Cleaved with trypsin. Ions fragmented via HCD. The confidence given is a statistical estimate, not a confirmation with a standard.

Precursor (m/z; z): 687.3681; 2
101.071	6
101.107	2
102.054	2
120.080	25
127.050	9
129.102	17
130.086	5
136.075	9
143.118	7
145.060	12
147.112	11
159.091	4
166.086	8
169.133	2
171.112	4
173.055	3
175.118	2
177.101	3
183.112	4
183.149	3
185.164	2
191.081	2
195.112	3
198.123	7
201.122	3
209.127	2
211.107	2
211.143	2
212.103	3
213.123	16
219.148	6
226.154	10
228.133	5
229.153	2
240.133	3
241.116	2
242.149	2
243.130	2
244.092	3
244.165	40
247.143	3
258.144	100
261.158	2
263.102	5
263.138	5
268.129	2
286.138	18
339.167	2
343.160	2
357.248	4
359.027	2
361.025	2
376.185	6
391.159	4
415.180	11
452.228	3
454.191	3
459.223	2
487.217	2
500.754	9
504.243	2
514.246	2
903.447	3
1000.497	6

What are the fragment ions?
mz,ion
147.112,y1 +K
244.165,y2 +P
357.248,y3 +I
173.055,b1 +[+57.0215]-D
286.138,b2 +I
415.180,b3 +E
514.246,b4 +V
129.102,y1-H2O
130.086,y1-NH3
226.154,y2-H2O
268.129,b2-H2O
145.060,a1
258.144,a2
183.149,internal-IP-CO
211.143,internal-IP
228.133,internal-VQ
244.092,internal-QD
261.158,internal-FL
263.102,internal-DF
343.160,internal-VQD
376.185,internal-DFL
391.159,internal-QDF
504.243,internal-QDFL
101.071,imm(Q)
101.107,imm(K)
102.054,imm(E)
120.080,imm(F)

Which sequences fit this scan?
[+57.0215]-DIEVQDFLIPK
Certainty: 90%

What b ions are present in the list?
b1, b2, b3 and b4.

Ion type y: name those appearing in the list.
y1, y2 and y3.